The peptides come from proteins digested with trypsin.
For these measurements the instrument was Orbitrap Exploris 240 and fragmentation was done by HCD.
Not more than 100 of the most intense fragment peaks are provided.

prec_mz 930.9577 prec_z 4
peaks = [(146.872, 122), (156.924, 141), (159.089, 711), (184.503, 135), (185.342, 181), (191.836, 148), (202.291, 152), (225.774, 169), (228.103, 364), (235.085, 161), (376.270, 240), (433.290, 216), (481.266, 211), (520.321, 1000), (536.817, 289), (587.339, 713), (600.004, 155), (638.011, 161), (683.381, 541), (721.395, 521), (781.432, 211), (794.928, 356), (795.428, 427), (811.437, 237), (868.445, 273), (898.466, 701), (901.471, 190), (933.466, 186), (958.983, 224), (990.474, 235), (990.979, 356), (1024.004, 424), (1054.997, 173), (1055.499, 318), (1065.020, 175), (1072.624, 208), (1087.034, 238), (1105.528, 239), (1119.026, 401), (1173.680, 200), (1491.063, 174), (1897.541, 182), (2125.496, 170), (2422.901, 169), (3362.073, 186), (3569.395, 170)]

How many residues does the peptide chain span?
The peptide is 27 residues long.

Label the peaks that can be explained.
376.27 = y_1 +K[+229.1629] | 433.29 = y_2 +G | 520.32 = y_3 +S | 683.38 = y_4 +Y | 811.44 = y_5 +Q | 898.47 = y_6 +S | 1072.62 = b_6 | 536.82 = b_6^2 | 1173.68 = b_7 +T | 587.34 = b_7^2 | 721.40 = b_10^2 +PGN | 794.93 = b_11^2 +F | 868.45 = b_12^2 +M[+15.9949] | 990.47 = b_14^2 +ED | 1055.00 = b_15^2 +E | 1119.03 = b_16^2 +Q | 159.09 = immonium W | 795.43 = b_11^2 isotope | 990.98 = b_14^2 isotope | 1055.50 = b_15^2 isotope

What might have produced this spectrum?
[+229.1629]-GLK[+229.1629]EGETPGNFM[+15.9949]EDEQWLSSISQYSGK[+229.1629], almost certain

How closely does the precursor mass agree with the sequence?
Calculated m/z 930.9722 implies an error of -15.6 ppm.

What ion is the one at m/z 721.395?
The identity of the m/z 721.395 peak is b_10^2: the first 10 residues (GLKEGETPGN), charge 2+.